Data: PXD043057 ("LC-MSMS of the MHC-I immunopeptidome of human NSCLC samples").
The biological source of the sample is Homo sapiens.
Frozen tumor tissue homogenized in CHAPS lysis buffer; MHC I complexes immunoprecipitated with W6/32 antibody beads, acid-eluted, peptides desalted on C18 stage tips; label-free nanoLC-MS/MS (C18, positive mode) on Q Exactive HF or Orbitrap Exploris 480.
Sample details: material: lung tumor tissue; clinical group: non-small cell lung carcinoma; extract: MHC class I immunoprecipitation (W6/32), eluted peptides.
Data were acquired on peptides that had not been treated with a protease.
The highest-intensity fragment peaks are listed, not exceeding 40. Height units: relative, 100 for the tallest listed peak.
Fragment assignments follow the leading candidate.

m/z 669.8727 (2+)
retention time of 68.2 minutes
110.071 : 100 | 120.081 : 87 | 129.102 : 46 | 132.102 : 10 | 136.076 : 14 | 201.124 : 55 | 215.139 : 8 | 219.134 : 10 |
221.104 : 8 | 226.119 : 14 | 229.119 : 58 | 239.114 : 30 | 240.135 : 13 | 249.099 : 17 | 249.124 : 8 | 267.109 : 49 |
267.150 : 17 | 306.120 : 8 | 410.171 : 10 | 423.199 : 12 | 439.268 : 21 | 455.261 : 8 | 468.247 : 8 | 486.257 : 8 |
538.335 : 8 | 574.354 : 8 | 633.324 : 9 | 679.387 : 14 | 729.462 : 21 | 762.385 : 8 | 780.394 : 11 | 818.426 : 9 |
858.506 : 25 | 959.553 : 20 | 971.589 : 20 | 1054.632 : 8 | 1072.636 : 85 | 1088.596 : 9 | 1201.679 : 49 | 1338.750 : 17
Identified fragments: y1 +L 132.102 | y6 729.462 | y7 +E 858.506 | y8 +L 971.589 | y9 +T 1072.636 | y10 +E 1201.679 | b2 +HE 267.109 | y9-H2O 1054.632 | b2-H2O 249.099 | a2 239.114 | int(TL) 215.139 | immonium H 110.071
Call: HETLETIINRL - favoured, 65%; else HETLEQRLLVT - outside chance, 35%